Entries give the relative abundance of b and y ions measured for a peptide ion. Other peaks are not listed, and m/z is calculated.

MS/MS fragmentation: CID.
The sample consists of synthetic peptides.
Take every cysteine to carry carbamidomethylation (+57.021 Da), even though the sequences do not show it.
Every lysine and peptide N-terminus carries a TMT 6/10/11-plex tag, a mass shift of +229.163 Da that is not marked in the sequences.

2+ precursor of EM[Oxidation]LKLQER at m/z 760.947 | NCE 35
273.156 2 y4^2+
304.162 3 y2
359.213 36 b1
432.220 12 y3
451.785 1 y5^2+
506.248 9 b2
508.327 9 y6^2+
545.304 27 y4
581.844 100 y7^2+
609.370 14 b6^2+
619.332 11 b3
673.891 47 b7^2+
902.562 19 y5
976.590 16 b4
1015.646 22 y6
1089.674 9 b5
1162.682 22 y7
1217.733 9 b6
1346.775 87 b7

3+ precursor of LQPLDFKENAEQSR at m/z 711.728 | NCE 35
262.151 1 y2
343.254 11 b1
390.210 9 y3
471.313 22 b2
519.252 1 y4
590.289 3 y5
595.820 1 y8^2+
650.905 8 b7^2+
669.354 100 y9^2+
681.450 3 b4
704.332 8 y6
715.426 1 b8^2+
726.868 3 y10^2+
772.448 8 b9^2+
783.410 1 y11^2+
796.477 57 b5
807.966 8 b10^2+
831.936 31 y12^2+
833.375 5 y7
872.488 25 b11^2+
895.965 8 y13^2+
936.517 9 b12^2+
943.545 2 b6
980.033 15 b13^2+
1337.701 1 y9

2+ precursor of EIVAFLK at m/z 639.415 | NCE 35
359.213 76 b1
376.276 66 y1
472.297 79 b2
489.360 37 y2
571.365 100 b3
642.402 12 b4
707.465 91 y4
789.471 45 b5
806.534 88 y5
902.555 26 b6
919.618 50 y6

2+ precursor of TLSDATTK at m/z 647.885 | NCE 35
331.218 77 b1
376.276 85 y1
382.721 1 y5^2+
426.237 13 y6^2+
444.302 82 b2
477.323 72 y2
482.779 4 y7^2+
531.334 67 b3
578.371 61 y3
649.408 2 y4
717.398 51 b5
764.435 51 y5
818.446 35 b6
851.467 100 y6
919.493 28 b7
964.551 81 y7

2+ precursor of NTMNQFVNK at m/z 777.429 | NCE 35
344.213 36 b1
376.276 53 y1
445.261 36 b2
490.319 100 y2
576.301 39 b3
589.387 53 y3
690.344 61 b4
736.456 97 y4
818.403 64 b5
864.514 31 y5
965.471 72 b6
978.557 72 y6
1064.540 86 b7
1109.598 44 y7
1178.583 47 b8
1210.645 50 y8

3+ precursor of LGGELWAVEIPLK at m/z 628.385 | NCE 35
293.710 11 y3^2+
343.254 3 b1
350.252 2 y4^2+
376.276 18 y1
414.773 1 y5^2+
457.297 7 b3
464.307 3 y6^2+
489.360 8 y2
499.826 1 y7^2+
586.413 100 y3
649.408 33 y9^2+
699.497 9 y4
713.929 3 y10^2+
770.950 2 y12^2+
828.539 4 y5
885.503 8 b6
956.540 10 b7
1055.609 3 b8
1184.724 9 y8
1297.808 3 y9

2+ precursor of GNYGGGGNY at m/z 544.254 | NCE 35
182.081 29 y1
287.192 6 b1
296.124 19 y2
353.146 14 y3
401.235 24 b2
410.167 18 y4
467.188 18 y5
524.210 42 y6
564.298 53 b3
621.319 44 b4
678.341 42 b5
687.273 13 y7
735.362 40 b6
792.384 46 b7
801.316 1 y8
906.427 100 b8

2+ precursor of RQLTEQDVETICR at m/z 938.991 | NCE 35
335.150 2 y2
386.271 7 b1
448.234 2 y3
514.330 2 b2
549.281 27 y4
550.799 20 b7^2+
600.333 4 b8^2+
627.414 2 b3
664.854 9 b9^2+
678.324 5 y5
715.378 8 b10^2+
728.462 2 b4
746.359 2 y12^2+
771.920 5 b11^2+
777.392 100 y6
851.935 12 b12^2+
857.504 24 b5
892.419 7 y7
985.563 5 b6
1020.478 13 y8
1100.590 96 b7
1149.521 2 y9
1199.658 5 b8
1250.568 4 y10
1328.701 20 b9
1363.652 4 y11
1429.748 1 b10
1491.711 6 y12
1542.833 4 b11
1702.863 4 b12

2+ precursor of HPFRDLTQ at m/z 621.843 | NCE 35
248.124 11 y2
361.208 7 y3
367.229 35 b1
384.229 7 b4^2+
390.206 2 y6^2+
441.743 79 b5^2+
464.282 2 b2
476.235 4 y4
498.285 11 b6^2+
548.809 16 b7^2+
611.350 5 b3
632.336 2 y5
779.405 4 y6
876.457 100 y7
882.478 4 b5
995.562 4 b6
1096.610 4 b7

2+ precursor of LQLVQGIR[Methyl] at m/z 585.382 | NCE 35
189.135 29 y1
302.219 2 y2
343.254 54 b1
359.240 11 y3
471.313 86 b2
487.299 17 y4
683.465 61 b4
699.451 38 y6
811.524 47 b5
827.510 100 y7
868.545 73 b6
981.629 68 b7